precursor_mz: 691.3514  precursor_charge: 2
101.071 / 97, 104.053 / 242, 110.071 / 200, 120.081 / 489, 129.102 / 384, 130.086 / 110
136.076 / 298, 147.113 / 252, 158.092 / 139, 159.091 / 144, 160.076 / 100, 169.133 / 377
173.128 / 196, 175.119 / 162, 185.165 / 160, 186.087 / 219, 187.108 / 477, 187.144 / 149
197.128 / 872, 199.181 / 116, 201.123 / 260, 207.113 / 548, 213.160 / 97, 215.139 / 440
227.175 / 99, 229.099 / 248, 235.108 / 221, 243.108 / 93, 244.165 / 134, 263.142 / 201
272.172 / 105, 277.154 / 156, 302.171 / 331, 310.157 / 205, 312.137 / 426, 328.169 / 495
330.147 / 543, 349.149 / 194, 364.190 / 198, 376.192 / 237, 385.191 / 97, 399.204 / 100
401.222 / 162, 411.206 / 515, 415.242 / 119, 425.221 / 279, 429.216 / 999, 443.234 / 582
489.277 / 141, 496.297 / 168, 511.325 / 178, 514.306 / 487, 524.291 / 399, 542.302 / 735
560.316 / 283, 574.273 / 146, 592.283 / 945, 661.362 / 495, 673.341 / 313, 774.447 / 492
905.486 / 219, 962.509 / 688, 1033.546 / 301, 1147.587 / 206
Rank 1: SFNAGMLTALSNR - near certain
Mods: none
Monoisotopic mass: 1380.6820 Da
Error: +4.5 ppm
Matched intensity: 30%
From protein: NADH-ubiquinone oxidoreductase chain 5 (nad5, A0A3G1GS76)
Order not fixed by the main ion series: S1-F2, S11-N12
What each peak is: 175.119 [y1], 376.192 [y3], 489.277 [y4], 560.316 [y5], 661.362 [y6], 774.447 [y7], 905.486 [y8], 962.509 [y9], 1033.546 [y10], 1147.587 [y11], 235.108 [b2], 349.149 [b3], 158.092 [y1-NH3], 542.302 [y5-H2O], 207.113 [a2], 243.108 [NAG internal], 104.053 [immonium M], 120.081 [immonium F]

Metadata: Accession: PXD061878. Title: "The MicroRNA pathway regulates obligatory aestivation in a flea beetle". Sample species: Psylliodes chrysocephalus. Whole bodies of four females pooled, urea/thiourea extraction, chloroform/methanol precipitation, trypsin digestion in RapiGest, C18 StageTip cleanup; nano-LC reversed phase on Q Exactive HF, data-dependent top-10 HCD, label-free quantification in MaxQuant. The sample: material: whole body, adult females (pool of 4). Proteins were proteolysed with trypsin. Frag. method: HCD.